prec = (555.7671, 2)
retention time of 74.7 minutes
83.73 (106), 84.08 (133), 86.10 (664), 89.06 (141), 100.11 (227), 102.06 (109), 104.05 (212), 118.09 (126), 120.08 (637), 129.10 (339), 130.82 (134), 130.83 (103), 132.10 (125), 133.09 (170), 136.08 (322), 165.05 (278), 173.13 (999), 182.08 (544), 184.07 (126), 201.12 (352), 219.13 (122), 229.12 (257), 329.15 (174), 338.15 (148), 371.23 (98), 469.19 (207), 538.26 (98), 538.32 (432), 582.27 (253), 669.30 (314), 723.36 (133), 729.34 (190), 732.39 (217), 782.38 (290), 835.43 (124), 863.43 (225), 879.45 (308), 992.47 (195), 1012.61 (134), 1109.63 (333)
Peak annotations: 182.08 = y1 +Y; 329.15 = y2 +F; 201.12 = b2 +TV; 538.26 = b5 +AEH; 669.30 = b6 +M; 782.38 = b7 +L; 173.13 = a2; 338.15 = int AEH; 469.19 = int AEHM; 86.10 = imm(L/I); 102.06 = imm(E); 104.05 = imm(M); 120.08 = imm(F); 136.08 = imm(Y)
Plausible peptides:
1. TVAEHMLFY	0.99
PTMs: none | Elemental formula: C52H75N11O14S | Monoisotopic mass: 1109.5216 Da | Precursor mass error: -1.7 ppm | Intensity explained: 50% | Backbone bonds with an ion: 5 of 8 | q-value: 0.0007 | Protein's organism: Homo sapiens | Observed mass: 1109.520 Da | Order taken from the database: T1-V2, A3-H5

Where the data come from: The sample was obtained from Homo sapiens. Recorded for this sample: material: lung tumor tissue; clinical group: non-small cell lung carcinoma; extract: MHC class I immunoprecipitation (W6/32), eluted peptides. The peptides were analyzed without enzymatic digestion. Recorded on orbitrap.